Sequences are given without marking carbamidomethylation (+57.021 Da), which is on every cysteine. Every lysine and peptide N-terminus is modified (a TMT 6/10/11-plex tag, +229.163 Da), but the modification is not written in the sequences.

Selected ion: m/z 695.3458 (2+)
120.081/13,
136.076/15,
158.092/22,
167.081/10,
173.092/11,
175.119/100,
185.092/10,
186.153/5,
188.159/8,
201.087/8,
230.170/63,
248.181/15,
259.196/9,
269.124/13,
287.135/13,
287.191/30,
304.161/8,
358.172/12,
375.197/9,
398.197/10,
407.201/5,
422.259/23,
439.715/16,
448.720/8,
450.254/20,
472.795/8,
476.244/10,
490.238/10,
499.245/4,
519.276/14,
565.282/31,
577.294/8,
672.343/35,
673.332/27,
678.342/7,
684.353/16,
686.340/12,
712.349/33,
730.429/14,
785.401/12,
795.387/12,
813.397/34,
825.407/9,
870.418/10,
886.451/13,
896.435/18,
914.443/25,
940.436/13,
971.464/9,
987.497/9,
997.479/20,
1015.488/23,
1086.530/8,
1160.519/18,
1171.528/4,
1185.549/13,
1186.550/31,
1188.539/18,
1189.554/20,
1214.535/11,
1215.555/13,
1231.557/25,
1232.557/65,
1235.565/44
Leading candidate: GYS[Formyl]FTTTAER [fairly high, 90%]
Molecular formula: C58[13C]4H93N14[15N]O21 | Theoretical neutral mass: 1388.6775 Da | Mass error: -0.3 ppm | Intensity explained: 58% | Bond coverage: 9 of 9 | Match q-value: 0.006 | Observed mass: 1388.677 Da | Residues the ladder does not order: none
Annotated peaks:
120.081,imm. F
136.076,imm. Y
158.092,y1-NH3
173.092,internal TA
175.119,y1
201.087,internal AE
230.170,intact tag
259.196,a1
287.135,y2-NH3
287.191,b1
304.161,y2
358.172,y3-NH3
375.197,y3
422.259,a2
450.254,b2
476.244,y4
565.282,b3
577.294,y5
678.342,y6
684.353,a4
686.340,precursor-H2O^2+
712.349,b4
785.401,a5
795.387,b5-H2O
813.397,b5
825.407,y7
886.451,a6
896.435,b6-H2O
914.443,b6
940.436,y8
987.497,a7
997.479,b7-H2O
1015.488,b7
1086.530,b8

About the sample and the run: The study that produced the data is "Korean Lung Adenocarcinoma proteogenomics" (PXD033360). The material is from Homo sapiens. Sample details: material: lung tissue; clinical group: never-smoker lung adenocarcinoma without EGFR or ALK alteration; extract: tryptic peptides, high-pH reversed-phase fraction, global proteome; fraction: 15. The peptides result from digestion with trypsin. Setup: Q Exactive, HCD.